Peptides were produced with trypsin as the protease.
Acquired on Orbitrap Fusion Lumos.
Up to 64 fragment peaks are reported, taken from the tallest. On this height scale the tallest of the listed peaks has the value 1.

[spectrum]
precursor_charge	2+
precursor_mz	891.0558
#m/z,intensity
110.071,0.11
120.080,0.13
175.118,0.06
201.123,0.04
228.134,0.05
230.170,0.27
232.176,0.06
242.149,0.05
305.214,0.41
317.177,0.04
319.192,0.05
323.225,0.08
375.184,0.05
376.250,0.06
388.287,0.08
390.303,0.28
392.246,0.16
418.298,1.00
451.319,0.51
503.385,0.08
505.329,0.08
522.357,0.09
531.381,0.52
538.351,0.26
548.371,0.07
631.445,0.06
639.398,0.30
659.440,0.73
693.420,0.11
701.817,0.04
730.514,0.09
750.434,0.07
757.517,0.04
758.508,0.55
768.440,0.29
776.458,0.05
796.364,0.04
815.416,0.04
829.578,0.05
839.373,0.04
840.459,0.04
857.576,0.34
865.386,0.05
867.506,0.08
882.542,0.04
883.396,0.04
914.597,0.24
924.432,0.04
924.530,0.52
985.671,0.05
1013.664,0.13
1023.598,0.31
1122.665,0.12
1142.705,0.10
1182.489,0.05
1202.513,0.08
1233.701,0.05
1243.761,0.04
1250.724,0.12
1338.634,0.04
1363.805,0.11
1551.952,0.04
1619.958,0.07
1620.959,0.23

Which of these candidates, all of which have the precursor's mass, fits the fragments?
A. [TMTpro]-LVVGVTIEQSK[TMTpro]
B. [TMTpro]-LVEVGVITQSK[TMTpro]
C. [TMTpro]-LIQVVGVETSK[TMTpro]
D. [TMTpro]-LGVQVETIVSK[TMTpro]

Which one? C, [TMTpro]-LIQVVGVETSK[TMTpro].

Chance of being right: 99%
Ions assigned: y1 at 451.319 | y2 at 538.351 | y3 at 639.398 | y4 at 768.440 | y5 at 867.506 | y6 at 924.530 | y7 at 1023.598 | y8 at 1122.665 | y9 at 1250.724 | y10 at 1363.805 | b1 at 418.298 | b2 at 531.381 | b3 at 659.440 | b4 at 758.508 | b5 at 857.576 | b6 at 914.597 | b7 at 1013.664 | b8 at 1142.705 | b9 at 1243.761 | y4-H2O at 750.434 | y9-NH3 at 1233.701 | a1 at 390.303 | a2 at 503.385 | a3 at 631.445 | a4 at 730.514 | a5 at 829.578 | a7 at 985.671 | prec-NH3++ at 882.542 | int(QV) at 228.134 | int(IQ) at 242.149 | intact tag at 305.214